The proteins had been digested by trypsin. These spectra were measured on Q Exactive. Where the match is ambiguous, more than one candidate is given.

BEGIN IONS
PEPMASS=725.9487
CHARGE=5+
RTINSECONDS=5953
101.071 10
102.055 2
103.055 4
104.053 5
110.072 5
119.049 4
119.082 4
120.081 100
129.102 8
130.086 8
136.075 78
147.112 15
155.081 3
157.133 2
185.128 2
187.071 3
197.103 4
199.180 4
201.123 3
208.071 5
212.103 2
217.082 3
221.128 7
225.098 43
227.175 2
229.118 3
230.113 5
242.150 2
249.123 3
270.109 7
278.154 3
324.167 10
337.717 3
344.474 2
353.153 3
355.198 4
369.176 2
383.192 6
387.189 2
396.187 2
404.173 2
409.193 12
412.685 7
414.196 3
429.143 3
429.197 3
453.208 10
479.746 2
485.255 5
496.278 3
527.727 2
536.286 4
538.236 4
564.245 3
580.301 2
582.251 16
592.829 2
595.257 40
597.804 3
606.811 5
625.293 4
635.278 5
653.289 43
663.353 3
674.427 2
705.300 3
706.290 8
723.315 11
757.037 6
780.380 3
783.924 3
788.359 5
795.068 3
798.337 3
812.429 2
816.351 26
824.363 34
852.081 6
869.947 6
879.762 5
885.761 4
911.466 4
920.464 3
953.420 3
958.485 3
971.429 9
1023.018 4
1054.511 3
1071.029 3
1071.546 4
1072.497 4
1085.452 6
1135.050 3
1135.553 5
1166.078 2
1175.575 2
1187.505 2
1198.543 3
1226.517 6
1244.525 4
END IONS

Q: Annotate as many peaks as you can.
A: y1 +K 147.11, y2 +M 278.15, y3 +M 409.19, y4 +E 538.24, y5 +G 595.26, y6 +Q 723.32, y7 +T 824.36, y7^2 412.69, y8 +F 971.43, y10 +DT 1187.51, y11 +G 1244.53, b2 +SH 225.10, b3 +V 324.17, b4 +E 453.21, b5 +E 582.25, b6 +A 653.29, b7 +Y 816.35, b10 +PGD 1085.45, b11 +I 1198.54, b20^2 1071.03, b21^2 +Q 1135.05, b21^3 757.04, b24^3 +IGD 852.08, b25^3 +T 885.76, y1-18 129.10, y1-17 130.09, y6-18 705.30, y6-17 706.29, y6-18^2 353.15, y7-17^2 404.17, y8-18 953.42, y11-18 1226.52, b5-18 564.25, b6-18 635.28, b7-18 798.34, a2 197.10, a6 625.29, a7 788.36, int PG 155.08, int GE 187.07, int IL-28 199.18, int VE-28 201.12, int TQ-18 212.10, int DT 217.08, int TF-28 221.13, int IL 227.18, int VE 229.12, int TQ 230.11, int IQ 242.15, int TF 249.12, int PGD 270.11, int PGDI 383.19, int IGDT 387.19, int QIGD 414.20, int VEEA 429.20, int PGDIL 496.28, imm Q 101.07, imm E 102.06, imm M 104.05, imm H 110.07, imm F 120.08, imm Y 136.08, b21^2 13C 1135.55

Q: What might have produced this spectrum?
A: SHVEEAYPGDILGLHNHGTIQIGDTFTQGEMMK (confidence 99%)